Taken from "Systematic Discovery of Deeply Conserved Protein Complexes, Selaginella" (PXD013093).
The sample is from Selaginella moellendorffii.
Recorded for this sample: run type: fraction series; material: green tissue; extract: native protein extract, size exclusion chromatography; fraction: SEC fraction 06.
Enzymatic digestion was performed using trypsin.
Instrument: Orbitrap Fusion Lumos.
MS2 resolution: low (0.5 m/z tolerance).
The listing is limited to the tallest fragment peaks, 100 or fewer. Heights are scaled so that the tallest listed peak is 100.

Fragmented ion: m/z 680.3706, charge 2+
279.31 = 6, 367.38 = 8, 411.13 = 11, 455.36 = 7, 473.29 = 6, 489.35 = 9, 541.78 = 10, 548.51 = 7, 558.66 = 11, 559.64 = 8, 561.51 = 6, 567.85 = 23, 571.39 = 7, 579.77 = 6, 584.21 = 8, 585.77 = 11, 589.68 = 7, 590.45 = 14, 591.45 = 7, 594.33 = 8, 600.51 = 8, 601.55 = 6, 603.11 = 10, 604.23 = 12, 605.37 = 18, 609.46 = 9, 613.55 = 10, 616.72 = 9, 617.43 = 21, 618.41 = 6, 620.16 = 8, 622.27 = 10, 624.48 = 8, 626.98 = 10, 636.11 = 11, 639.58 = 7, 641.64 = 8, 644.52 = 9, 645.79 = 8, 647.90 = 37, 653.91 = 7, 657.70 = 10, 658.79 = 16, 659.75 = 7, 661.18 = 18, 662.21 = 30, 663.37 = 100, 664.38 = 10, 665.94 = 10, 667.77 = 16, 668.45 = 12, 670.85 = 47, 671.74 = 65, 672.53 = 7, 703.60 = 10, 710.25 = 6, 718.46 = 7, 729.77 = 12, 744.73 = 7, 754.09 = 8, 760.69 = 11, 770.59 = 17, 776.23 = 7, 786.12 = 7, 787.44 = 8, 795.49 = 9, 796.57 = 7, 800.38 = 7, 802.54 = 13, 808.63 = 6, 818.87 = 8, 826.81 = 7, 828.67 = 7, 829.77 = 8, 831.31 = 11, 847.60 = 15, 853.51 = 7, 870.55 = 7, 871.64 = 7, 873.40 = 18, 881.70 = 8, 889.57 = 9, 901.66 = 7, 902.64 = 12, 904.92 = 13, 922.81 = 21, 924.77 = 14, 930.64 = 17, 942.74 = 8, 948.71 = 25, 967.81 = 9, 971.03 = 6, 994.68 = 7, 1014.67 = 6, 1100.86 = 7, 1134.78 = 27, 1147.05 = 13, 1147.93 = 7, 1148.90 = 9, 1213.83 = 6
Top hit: DLTEVVLTAAAEK
Probability: 90%
Not ruled out: nothing close
Mods: none; Formula: C59H102N14O22; Theoretical neutral mass: 1358.7293 Da; Explained intensity: 14%; Cleavages seen: 7 of 12; Species: Selaginella moellendorffii
Fragment assignments: 489.35 is y5; 590.45 is y6; 591.45 is y6 M+1; 639.58 is b6-H2O; 671.74 is precursor-H2O^2; 703.60 is y7; 770.59 is b7; 802.54 is y8; 853.51 is b8-H2O; 901.66 is y9; 942.74 is b9; 1213.83 is b12